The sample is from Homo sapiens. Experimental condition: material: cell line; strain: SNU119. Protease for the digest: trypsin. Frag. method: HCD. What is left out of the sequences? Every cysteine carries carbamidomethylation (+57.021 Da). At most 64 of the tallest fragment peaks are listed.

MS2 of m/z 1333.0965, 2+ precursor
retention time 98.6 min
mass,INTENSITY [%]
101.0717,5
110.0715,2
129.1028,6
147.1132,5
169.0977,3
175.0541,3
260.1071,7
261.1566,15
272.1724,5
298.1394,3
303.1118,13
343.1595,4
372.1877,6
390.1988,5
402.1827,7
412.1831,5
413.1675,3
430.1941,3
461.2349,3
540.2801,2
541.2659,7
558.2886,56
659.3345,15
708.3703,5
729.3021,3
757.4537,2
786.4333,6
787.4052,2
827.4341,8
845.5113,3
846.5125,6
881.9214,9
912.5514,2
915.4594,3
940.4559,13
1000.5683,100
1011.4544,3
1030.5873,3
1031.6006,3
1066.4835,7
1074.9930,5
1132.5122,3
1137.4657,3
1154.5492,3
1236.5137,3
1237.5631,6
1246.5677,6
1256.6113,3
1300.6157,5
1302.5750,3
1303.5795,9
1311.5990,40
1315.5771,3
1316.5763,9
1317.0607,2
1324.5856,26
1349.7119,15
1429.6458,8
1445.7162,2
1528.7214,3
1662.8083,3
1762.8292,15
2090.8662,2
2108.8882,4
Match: (+43.01)-MQVDQEEPHVEEQQQQTPAENK
Probability correct: 0.99
Modifications: carbamylation on the N-terminus | Formula: C108H169N33O44S | Precursor mass error: +2.3 ppm | Bond coverage: 16 of 21 | Source protein: Heat shock 70 kDa protein 4 (HSPA4, P34932) | Position in protein: 522-543 | Species: Homo sapiens | Observed mass: 2664.178 Da | Order taken from the database: Q5-E7, P8-H9, E12-Q14
Fragment annotation: 147.1132 -> y1, 261.1566 -> y2, 390.1988 -> y3, 461.2349 -> y4, 558.2886 -> y5, 659.3345 -> y6, 787.4052 -> y7, 915.4594 -> y8, 1300.6157 -> y11, 1429.6458 -> y12, 1528.7214 -> y13, 1762.8292 -> y15, 881.9214 -> y15 2+, 1074.9930 -> y18 2+, 1132.5122 -> y19 2+, 175.0541 -> b1, 303.1118 -> b2, 402.1827 -> b3, 1137.4657 -> b9, 129.1028 -> y1-H2O, 372.1877 -> y3-H2O, 540.2801 -> y5-H2O, 541.2659 -> y5-NH3, 1154.5492 -> y10-NH3, 1066.4835 -> y18-NH3 2+, 1237.5631 -> y21-NH3 2+, 2090.8662 -> b17-NH3, 1324.5856 -> p-NH3 2+, 169.0977 -> internal PA, 298.1394 -> internal PAE, 343.1595 -> internal QVD, 412.1831 -> internal PAEN, 101.0717 -> imm. Q, 110.0715 -> imm. H